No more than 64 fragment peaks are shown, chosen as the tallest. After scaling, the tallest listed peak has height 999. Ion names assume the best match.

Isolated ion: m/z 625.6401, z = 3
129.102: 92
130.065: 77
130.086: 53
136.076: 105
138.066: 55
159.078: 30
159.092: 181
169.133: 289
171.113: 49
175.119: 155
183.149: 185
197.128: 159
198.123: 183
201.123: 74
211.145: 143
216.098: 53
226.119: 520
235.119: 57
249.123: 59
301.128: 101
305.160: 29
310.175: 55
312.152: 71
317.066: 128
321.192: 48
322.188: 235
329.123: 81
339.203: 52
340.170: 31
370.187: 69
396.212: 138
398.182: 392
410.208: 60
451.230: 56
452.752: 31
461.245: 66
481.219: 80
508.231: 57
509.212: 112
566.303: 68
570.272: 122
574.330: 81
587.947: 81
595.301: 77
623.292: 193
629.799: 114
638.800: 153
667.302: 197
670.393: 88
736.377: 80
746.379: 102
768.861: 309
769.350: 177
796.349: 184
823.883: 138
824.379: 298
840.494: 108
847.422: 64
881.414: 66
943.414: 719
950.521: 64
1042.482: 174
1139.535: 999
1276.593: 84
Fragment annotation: imm Y at 136.076, int(PV-CO) at 169.133, y1 at 175.119, a2 at 183.149, int(PV) at 197.128, b2 at 211.145, y3^2 at 226.119, int(HP) at 235.119, int(YH) at 301.128, y2-NH3 at 305.160, b3-H2O at 321.192, y2 at 322.188, b3 at 339.203, int(PYH) at 398.182, y3 at 451.230, y9^2 at 570.272, y14^3 at 587.947, int(PQPYH) at 623.292, y10-H2O^2 at 629.799, y10^2 at 638.800, y5 at 667.302, b6 at 736.377, y12^2 at 768.861, y6 at 796.349, y13-H2O^2 at 823.883, y13-NH3^2 at 824.379, y14^2 at 881.414, y7 at 943.414, y8 at 1042.482, y9 at 1139.535, y10 at 1276.593
Sequence: LPQPYHPVFESEEFR
Confidence: confident, 99%
Molecular formula: C88H123N21O25; Calculated mass: 1873.8999 Da; Precursor mass error: -0.8 ppm; Bonds covered: 12 of 14; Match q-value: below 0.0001; Source protein: Iron ABC transporter (MXAN_6081, Q1CZF7); Residues: 125-139; Neutral mass: 1873.898 Da; Order taken from the database: P4-Y5, S11-E12

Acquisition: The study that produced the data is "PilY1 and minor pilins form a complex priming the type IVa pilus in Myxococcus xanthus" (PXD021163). Sampled organism(s): Myxococcus xanthus DK 1622. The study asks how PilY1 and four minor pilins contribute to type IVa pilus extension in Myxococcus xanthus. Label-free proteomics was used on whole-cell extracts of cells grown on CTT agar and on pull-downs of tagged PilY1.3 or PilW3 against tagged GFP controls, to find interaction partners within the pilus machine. Sample details: strain: DK1622 derivative. Proteolysis was carried out with trypsin. Data were collected on Q Exactive.